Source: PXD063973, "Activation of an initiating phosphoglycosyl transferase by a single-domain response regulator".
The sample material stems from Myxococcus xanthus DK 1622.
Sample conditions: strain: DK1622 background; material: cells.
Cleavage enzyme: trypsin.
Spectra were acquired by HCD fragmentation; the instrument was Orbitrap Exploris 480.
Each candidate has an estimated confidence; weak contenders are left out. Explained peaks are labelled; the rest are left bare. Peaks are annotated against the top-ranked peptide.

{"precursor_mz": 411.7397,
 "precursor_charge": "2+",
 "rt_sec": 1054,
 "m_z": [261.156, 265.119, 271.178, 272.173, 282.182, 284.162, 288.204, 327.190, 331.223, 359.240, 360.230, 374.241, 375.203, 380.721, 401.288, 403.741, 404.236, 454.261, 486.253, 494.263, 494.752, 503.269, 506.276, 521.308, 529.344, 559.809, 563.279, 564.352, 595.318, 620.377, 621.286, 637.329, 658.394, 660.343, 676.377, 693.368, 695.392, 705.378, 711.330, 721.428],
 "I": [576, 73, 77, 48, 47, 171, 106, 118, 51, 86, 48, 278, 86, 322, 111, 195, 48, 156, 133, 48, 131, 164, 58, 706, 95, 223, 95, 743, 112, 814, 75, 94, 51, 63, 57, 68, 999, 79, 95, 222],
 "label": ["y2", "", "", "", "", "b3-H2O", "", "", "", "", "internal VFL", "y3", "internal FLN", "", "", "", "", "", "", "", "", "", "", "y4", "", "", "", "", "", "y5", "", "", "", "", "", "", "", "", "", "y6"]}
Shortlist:
* TTVFLNK | very strong
Mods: none
Monoisotopic mass: 821.4647 Da
Precursor error: +0.2 ppm
Intensity explained: 38%
Backbone bonds with an ion: 5 of 6
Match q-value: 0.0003
Organism: Myxococcus xanthus
Peptide ends: one end was not made by the enzyme
Residues whose order the peaks leave open: N6-K7